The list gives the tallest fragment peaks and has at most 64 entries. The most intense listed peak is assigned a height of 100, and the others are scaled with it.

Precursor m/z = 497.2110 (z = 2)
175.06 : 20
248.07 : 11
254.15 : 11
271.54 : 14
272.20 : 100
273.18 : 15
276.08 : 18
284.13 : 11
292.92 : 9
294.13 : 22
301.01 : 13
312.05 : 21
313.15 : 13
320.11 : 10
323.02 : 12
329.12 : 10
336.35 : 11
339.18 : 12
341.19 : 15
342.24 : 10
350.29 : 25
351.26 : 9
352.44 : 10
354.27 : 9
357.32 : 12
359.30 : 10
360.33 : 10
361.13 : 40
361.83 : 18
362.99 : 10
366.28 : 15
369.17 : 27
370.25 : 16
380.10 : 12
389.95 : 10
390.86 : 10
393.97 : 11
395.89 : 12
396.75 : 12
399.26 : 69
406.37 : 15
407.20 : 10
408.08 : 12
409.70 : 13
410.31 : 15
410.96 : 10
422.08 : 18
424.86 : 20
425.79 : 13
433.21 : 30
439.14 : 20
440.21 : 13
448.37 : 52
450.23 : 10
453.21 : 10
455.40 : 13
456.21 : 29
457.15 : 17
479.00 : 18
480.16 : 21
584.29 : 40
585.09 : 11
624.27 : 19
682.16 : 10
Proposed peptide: SSHKDS(+79.97)PR
Est. probability: 0.99
PTMs: phosphorylation on S6
Formula: C36H61N14O17P
Explained intensity: 36%
Bond coverage: 3 of 7
Source protein: U2 snRNP-associated SURP motif-containing protein (U2surp, Q6NV83)
Protein positions: 969-976
Residues the ladder does not order: S1-H3, K4-D5, P7-R8
Ions assigned:
ion	m/z
y2	272.20
parent-H3PO4²⁺	448.37
b7-H3PO4²⁺ or y6-H3PO4²⁺	361.13
y5-H3PO4	584.29
y4-H3PO4	456.21
b3-H2O	294.13
b3	312.05
b2 or y1	175.06
y3	439.14
b6-H3PO4	624.27
y3-H3PO4	341.19
y2-H2O	254.15
y5-H3PO4 iso1	585.09
a3	284.13

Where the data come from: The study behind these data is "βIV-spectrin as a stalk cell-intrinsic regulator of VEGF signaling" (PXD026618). The sample was taken from Mus musculus. The sample: material: endothelial cells; extract: phosphopeptide enrichment, Fe-NTA. Mass spectrometer used: Orbitrap Fusion Lumos. Fragment m/z values are accurate only to about 0.5.